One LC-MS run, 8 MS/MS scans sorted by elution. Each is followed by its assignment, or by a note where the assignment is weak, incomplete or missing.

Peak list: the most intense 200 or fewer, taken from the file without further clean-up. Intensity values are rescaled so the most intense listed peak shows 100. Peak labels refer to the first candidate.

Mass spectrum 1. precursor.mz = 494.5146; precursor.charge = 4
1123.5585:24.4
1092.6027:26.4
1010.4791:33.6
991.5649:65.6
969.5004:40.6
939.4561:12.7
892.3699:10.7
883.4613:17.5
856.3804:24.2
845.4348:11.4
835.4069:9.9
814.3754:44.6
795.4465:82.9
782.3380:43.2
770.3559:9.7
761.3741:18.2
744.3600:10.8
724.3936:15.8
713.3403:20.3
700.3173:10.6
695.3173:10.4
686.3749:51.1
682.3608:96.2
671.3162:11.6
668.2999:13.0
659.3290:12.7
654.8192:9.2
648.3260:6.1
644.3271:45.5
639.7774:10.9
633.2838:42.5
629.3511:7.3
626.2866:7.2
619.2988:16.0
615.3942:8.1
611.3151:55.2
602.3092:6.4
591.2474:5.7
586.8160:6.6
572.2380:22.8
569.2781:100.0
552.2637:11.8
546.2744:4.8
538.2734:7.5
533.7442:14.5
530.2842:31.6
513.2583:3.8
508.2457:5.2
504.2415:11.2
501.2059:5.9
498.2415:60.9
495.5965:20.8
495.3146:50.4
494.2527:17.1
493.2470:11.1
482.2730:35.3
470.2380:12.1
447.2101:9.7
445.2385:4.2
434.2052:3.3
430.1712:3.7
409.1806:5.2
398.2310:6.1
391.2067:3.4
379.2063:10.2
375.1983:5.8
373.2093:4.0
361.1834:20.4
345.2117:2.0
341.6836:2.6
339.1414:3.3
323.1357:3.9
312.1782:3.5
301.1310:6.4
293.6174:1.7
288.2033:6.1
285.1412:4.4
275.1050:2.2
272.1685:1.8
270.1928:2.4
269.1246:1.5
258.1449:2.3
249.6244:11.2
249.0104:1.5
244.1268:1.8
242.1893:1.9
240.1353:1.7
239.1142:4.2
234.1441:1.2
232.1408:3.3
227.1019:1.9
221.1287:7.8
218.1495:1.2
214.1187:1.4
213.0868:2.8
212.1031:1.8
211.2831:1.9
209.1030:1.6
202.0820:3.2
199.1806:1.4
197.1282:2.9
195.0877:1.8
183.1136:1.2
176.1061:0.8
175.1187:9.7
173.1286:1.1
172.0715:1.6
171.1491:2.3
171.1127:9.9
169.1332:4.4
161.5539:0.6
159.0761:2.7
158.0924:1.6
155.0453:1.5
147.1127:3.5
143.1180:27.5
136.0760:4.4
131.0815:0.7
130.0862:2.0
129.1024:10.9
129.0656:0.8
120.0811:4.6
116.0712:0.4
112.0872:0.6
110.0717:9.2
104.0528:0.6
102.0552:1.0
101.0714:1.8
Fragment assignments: no ion series assigned
Possible sequences: unassigned

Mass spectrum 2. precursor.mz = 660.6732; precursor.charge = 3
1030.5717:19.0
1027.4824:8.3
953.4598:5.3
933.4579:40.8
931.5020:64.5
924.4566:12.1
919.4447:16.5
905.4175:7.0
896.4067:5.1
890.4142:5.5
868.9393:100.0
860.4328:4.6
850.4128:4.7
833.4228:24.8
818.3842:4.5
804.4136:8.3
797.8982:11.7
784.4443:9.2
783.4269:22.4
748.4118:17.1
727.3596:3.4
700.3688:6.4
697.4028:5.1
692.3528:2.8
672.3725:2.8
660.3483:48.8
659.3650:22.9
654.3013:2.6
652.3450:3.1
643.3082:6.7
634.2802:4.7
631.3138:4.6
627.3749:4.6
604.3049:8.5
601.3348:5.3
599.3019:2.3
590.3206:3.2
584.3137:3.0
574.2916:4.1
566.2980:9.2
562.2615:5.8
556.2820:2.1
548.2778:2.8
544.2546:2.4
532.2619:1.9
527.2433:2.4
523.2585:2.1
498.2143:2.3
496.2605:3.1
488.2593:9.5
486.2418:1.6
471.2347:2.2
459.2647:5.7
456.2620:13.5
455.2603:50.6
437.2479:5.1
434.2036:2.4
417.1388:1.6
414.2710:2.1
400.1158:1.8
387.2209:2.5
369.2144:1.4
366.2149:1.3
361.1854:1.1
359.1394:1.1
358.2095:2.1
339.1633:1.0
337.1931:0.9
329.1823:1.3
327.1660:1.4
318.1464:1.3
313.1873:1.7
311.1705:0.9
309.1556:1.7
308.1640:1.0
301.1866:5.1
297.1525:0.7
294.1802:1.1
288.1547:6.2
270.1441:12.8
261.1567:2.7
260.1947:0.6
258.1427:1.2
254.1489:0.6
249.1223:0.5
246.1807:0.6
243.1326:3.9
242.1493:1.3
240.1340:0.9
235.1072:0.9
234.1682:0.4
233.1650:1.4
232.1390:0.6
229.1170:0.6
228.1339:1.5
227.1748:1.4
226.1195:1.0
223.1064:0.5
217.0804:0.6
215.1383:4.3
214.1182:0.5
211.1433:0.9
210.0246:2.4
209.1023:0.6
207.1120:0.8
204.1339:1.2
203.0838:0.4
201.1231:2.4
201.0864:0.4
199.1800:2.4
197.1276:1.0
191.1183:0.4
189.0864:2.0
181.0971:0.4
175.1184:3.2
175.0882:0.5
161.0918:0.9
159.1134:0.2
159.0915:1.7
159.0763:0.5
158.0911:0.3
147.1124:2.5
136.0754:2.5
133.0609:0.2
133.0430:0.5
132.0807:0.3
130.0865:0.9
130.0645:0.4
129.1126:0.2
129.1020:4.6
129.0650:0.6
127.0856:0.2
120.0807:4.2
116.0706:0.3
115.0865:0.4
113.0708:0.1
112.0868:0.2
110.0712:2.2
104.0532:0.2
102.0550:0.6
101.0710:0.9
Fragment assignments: y1 175.1184 | y4 488.2593 | y5 601.3348 | y6 748.4118 | y9++ 496.2605 | y14++ 797.8982 | y15++ 833.4228 | y16++ 868.9393 | y17++ 933.4579 | b2 243.1326 | b6 556.2820 | b10++ 523.2585 | y1-NH3 158.0911 | y4-NH3 471.2347 | y5-NH3 584.3137 | y16-NH3++ 860.4328 | y17-H2O++ 924.4566 | b9-NH3++ 486.2418 | b10-H2O 1027.4824 | a2 215.1383 | imm(Q) 101.0710 | imm(E) 102.0550 | imm(R-NH3) 112.0868 | imm(F) 120.0807 | imm(R) 129.1126
Possible sequences:
  IEAAGNREFGSVFLGQQR isolated at M+1 (99%)
Explained intensity: 34% | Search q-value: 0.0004 | Source protein: TNase-like domain-containing protein (PPAR00522_LOCUS2968, A0A7S0YB02) | Location: 82-99

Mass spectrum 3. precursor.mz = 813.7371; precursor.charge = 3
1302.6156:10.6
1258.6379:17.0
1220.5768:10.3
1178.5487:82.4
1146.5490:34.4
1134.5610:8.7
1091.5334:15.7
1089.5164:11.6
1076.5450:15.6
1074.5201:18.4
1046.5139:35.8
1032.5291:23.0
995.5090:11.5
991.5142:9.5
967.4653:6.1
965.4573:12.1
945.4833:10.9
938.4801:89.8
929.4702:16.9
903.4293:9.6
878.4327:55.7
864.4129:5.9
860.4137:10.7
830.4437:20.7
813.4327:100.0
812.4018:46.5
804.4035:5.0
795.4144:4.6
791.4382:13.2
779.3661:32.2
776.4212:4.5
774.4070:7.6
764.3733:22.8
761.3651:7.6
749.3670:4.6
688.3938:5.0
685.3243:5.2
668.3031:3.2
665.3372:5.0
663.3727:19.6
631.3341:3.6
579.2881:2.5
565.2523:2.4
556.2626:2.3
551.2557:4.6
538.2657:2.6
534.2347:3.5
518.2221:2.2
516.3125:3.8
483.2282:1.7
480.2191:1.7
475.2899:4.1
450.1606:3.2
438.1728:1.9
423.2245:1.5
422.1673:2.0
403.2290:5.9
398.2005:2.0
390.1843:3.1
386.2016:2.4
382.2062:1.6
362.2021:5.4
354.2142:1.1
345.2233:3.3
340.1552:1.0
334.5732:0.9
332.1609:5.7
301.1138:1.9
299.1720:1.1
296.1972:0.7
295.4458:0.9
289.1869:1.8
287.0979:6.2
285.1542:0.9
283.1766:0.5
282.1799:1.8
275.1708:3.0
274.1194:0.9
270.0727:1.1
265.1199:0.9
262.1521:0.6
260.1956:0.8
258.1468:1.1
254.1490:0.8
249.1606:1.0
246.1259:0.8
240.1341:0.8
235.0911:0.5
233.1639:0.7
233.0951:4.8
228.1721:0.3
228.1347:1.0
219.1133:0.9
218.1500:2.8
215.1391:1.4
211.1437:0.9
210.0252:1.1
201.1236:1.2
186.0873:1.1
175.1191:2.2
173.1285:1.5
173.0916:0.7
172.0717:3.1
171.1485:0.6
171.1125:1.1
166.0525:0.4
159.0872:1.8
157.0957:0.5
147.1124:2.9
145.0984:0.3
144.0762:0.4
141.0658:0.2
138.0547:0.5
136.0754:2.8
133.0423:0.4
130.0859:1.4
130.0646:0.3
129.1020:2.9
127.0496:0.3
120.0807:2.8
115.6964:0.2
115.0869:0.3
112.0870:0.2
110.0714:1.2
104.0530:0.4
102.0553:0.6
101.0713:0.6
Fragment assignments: y1 147.1124 | y2 218.1500 | y3 275.1708 | y4 362.2021 | y5 475.2899 | y7 688.3938 | y10 945.4833 | y18++ 938.4801 | y20++ 1076.5450 | b2 172.0717 | b3 287.0979 | b4 450.1606 | b22++ 1146.5490 | y1-H2O 129.1020 | y1-NH3 130.0859 | y2-NH3 201.1236 | y3-NH3 258.1468 | y4-NH3++ 173.0916 | y12-NH3++ 579.2881 | y18-H2O++ 929.4702 | b3-NH3 270.0727 | b9-H2O 1046.5139 | a2 144.0762 | a4 422.1673 | int ANV 285.1542 | imm(Q) 101.0713 | imm(E) 102.0553 | imm(R-NH3) 112.0870 | imm(F) 120.0807 | imm(Y) 136.0754
Possible sequences:
  NGDYLPTRFEAQTDAANVISGAK isolated at M+1 (99%)
Explained intensity: 27% | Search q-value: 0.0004 | Source protein: 26S proteasome non-ATPase regulatory subunit 4 homolog (PPAR00522_LOCUS6014, A0A7S0UUQ9) | Location: 16-38

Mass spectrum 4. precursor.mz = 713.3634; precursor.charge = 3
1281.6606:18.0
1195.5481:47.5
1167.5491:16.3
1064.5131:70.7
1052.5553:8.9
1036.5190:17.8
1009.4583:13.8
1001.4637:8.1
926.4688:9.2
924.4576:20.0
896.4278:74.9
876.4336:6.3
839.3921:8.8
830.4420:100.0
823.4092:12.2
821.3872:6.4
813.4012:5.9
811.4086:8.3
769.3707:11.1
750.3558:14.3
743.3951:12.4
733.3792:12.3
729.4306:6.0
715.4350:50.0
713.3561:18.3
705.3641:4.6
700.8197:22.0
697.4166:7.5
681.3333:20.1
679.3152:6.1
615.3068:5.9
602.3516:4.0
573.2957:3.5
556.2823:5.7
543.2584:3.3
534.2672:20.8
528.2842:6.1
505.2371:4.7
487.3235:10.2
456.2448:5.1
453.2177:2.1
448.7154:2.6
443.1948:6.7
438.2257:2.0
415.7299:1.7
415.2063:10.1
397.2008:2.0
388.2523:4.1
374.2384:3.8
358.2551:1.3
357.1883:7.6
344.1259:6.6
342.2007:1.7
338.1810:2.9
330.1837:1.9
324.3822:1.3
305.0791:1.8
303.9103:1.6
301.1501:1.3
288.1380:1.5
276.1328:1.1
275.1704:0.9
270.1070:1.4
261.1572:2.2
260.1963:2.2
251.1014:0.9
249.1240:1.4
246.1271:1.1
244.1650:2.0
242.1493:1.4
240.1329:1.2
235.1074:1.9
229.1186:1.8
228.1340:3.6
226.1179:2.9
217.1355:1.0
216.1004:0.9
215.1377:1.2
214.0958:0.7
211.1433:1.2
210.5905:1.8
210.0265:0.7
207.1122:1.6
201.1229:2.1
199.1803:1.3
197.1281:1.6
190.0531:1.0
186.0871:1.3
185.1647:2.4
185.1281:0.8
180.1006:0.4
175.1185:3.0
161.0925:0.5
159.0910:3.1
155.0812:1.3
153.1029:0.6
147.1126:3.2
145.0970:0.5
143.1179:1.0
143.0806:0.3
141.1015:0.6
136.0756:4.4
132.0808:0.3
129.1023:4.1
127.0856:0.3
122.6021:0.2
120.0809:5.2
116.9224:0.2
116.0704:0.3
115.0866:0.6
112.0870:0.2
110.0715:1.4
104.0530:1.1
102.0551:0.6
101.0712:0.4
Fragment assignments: y1 147.1126 | y2 275.1704 | y3 388.2523 | y4 487.3235 | y4++ 244.1650 | y5 602.3516 | y6 733.3792 | y7 830.4420 | y7++ 415.7299 | y10++ 573.2957 | b4 534.2672 | b5 681.3333 | b7 839.3921 | b8 896.4278 | b8++ 448.7154 | b10 1064.5131 | b11 1195.5481 | y1-H2O 129.1023 | y7-NH3 813.4012 | y12-H2O 1281.6606 | b2-NH3++ 120.0809 | b6-H2O 750.3558 | b7-H2O 821.3872 | a7 811.4086 | a10 1036.5190 | int GP-CO 127.0856 | int GP 155.0812 | int FS-CO 207.1122 | int LP 211.1433 | int AGP 226.1179 | int FS 235.1074 | int LQ 242.1493 | int PMD 344.1259 | int PMDV 443.1948 | int DVLQ 456.2448 | int PMDVL 556.2823 | imm(Q) 101.0712 | imm(M) 104.0530 | imm(R-NH3) 112.0870 | imm(Y) 136.0756
Possible sequences:
  RVYN[Deamidated]FSAGPAMLPMDVLQK (90%)
Explained intensity: 60% | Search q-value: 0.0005 | Source protein: Phosphoserine aminotransferase (PPAR00522_LOCUS22059, A0A7S0VRF6) | Location: 37-55

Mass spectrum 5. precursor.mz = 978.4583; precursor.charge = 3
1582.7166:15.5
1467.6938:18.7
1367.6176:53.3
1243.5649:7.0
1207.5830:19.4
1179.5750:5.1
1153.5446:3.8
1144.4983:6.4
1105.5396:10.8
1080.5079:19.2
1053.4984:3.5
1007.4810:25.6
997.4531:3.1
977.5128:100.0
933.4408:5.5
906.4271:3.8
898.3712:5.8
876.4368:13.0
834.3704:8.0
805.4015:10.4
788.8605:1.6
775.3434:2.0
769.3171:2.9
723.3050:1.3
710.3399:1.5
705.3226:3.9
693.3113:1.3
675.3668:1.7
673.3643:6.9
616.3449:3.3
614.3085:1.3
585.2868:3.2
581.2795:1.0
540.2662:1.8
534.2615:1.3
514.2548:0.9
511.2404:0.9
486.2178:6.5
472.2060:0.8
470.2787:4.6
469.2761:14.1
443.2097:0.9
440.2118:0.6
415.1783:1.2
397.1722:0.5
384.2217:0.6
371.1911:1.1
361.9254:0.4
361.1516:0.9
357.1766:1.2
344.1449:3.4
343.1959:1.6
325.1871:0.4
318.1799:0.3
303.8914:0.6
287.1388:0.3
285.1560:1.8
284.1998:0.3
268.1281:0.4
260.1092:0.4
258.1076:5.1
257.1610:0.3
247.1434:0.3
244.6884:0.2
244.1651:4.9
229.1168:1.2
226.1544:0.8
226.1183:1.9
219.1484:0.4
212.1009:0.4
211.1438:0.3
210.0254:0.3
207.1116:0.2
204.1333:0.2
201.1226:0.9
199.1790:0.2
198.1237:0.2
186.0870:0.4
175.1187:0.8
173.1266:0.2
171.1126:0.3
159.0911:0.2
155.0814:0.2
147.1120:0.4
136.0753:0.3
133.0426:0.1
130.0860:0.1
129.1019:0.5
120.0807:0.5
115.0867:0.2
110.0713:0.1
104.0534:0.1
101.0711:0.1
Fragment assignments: y1 175.1187 | y6 769.3171 | y7 898.3712 | y8 997.4531 | y9 1144.4983 | y10 1243.5649 | b2 186.0870 | b3 285.1560 | b4 384.2217 | b15++ 788.8605 | y7-CH4SO 834.3704 | y8-CH4SO 933.4408 | y9-CH4SO 1080.5079 | y10-CH4SO 1179.5750 | b3-NH3 268.1281 | a1 101.0711 | a3 257.1610 | imm(M) 104.0534 | imm(F) 120.0807
Possible sequences:
  QGVVTMEESKTAEDALVFVEGM[Oxidation]QFDR isolated at M+1 (90%)
Explained intensity: 16% | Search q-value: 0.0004 | Source protein: Uncharacterized protein (PPAR00522_LOCUS17685, A0A7S0VJG3) | Location: 207-232

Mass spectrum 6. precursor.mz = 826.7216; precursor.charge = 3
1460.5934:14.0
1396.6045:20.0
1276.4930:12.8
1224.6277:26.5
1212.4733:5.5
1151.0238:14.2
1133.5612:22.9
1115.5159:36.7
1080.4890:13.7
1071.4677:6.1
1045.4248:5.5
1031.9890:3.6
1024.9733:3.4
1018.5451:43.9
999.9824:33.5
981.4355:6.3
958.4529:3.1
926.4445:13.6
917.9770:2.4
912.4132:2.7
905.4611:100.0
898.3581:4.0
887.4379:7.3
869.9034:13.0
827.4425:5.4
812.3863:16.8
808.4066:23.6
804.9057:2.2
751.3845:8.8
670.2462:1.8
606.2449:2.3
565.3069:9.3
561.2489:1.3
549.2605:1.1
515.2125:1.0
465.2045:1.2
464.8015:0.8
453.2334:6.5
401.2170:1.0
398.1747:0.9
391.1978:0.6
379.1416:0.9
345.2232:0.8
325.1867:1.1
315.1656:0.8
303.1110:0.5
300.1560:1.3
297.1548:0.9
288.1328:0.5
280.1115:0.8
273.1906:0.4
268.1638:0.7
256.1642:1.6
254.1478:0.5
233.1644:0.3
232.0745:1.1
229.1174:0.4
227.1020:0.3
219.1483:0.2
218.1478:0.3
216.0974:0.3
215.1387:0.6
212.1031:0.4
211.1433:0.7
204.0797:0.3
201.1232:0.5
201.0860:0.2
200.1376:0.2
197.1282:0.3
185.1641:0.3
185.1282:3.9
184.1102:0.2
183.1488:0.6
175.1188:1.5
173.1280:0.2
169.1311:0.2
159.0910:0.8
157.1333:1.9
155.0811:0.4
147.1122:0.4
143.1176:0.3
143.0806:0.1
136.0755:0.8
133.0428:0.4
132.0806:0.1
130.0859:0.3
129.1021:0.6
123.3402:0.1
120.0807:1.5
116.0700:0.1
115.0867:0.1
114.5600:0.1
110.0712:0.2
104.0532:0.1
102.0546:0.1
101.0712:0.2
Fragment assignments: y1 175.1188 | y3 345.2232 | y5 565.3069 | y6 751.3845 | y7 808.4066 | y8 905.4611 | y8++ 453.2334 | y9 1018.5451 | y10 1133.5612 | y17++ 958.4529 | y18++ 1031.9890 | b2 185.1282 | b3 256.1642 | b13 1460.5934 | y17-CH4SO++ 926.4445 | y18-CH4SO++ 999.9824 | b13-CH4SO 1396.6045 | a2 157.1333 | int AA-CO 115.0867 | int AA 143.0806 | int PG 155.0811 | int LP-CO 183.1488 | int LD-CO 201.1232 | int AC[Carbamidomethyl]-CO 204.0797 | int LP 211.1433 | int LD 229.1174 | int AC[Carbamidomethyl] 232.0745 | int LPG 268.1638 | int AAC[Carbamidomethyl] 303.1110 | int AC[Carbamidomethyl]F 379.1416 | int GYGI 391.1978 | imm(M) 104.0532 | imm(F) 120.0807 | imm(C(cam)) 133.0428 | imm(Y) 136.0755 | imm(W) 159.0910
Possible sequences:
  LAAC[Carbamidomethyl]FLDSM[Oxidation]ANLDLPGWGYGIR and a sodium ion in place of a proton (+21.982 Da), position not fixed by the fragments (90%)
Source protein: Alpha-1,4 glucan phosphorylase (PPAR00522_LOCUS10682, A0A7S0V133) | Location: 173-194

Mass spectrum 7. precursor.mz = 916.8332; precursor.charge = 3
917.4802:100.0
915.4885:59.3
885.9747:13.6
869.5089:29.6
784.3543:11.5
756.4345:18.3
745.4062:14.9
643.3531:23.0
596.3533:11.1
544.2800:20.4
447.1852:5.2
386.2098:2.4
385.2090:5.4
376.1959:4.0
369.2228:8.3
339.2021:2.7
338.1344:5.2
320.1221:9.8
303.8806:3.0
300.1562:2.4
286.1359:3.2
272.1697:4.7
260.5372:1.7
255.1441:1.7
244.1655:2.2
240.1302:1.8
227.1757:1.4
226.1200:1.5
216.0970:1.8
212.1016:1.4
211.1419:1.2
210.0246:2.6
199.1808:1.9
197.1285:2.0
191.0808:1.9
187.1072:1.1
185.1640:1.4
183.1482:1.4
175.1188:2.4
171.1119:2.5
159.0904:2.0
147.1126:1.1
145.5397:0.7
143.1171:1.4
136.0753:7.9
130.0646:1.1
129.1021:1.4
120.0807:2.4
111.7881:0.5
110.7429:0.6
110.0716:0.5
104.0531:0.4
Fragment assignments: y1 175.1188 | y2 272.1697 | y5 544.2800 | y6 643.3531 | y7 756.4345 | y8 869.5089 | b3 338.1344 | y2-NH3 255.1441 | b3-H2O 320.1221 | int IL-CO 199.1808 | int NP 212.1016 | int TN 216.0970 | int IL 227.1757 | int IAN[Deamidated] 300.1562 | imm(Y) 136.0753
Possible sequences:
  SSYIAN[Deamidated]TTIASIEKADVILLVGTNPR isolated at M+1 (70%)
  SSYIANTTIASIEKADVILLVGTNPR isolated at M+2 (20%)
Either deamidation, or the instrument picked a heavier isotope.
Source protein: 4Fe-4S Mo/W bis-MGD-type domain-containing protein (PPAR00522_LOCUS2517, A0A7S0YAQ0) | Location: 117-142

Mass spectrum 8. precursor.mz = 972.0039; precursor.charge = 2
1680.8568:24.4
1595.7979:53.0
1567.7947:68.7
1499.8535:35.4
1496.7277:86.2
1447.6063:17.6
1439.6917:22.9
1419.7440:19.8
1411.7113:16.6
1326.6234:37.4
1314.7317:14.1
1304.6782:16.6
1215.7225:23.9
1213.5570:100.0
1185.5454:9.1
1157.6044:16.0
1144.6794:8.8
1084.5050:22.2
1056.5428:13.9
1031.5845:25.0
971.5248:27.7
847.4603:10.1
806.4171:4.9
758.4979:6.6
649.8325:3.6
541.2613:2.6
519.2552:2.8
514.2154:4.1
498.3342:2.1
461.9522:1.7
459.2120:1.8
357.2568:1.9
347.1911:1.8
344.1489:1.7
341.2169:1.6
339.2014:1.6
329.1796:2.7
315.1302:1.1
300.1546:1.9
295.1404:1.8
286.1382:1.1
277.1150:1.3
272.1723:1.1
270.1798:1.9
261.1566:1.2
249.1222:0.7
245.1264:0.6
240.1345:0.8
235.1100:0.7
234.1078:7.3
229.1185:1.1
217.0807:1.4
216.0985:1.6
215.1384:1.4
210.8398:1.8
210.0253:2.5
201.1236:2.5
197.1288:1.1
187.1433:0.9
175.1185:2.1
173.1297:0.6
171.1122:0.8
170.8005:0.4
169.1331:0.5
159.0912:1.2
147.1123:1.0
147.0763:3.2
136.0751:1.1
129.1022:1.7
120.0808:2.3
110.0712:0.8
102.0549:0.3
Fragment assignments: y1 147.0763 | y2 234.1078 | y3 347.1911 | b2 277.1150 | b8 1084.5050 | b9 1213.5570 | b10 1326.6234 | b11 1439.6917 | b12 1496.7277 | b13 1595.7979 | y2-H2O 216.0985 | y2-NH3 217.0807 | y3-H2O 329.1796 | b4-H2O 519.2552 | a1 102.0549 | a2 249.1222 | a9 1185.5454 | a11 1411.7113 | int LG 171.1122 | int LS-CO 173.1297 | int LS 201.1236 | int FL 261.1566 | int LGV 270.1798 | int FF 295.1404 | imm(F) 120.0808 | y2 13C 235.1100
Possible sequences:
  EFFLFRDEEILGVLSQ isolated at M+1 (99%)
Explained intensity: 50% | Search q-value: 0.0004 | Source protein: Protein groES (PPAR00522_LOCUS13549, A0A7S0V5Z7) | Location: 83-98

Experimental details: The analysed material came from Polytomella sp. SAG 198.80. Sample conditions: strain: SAG 198.80; material: cells; medium: HBP medium with butyrate (1 gC/L); time: exponential growth phase. The digestion used trypsin. These spectra were measured on Q Exactive HF.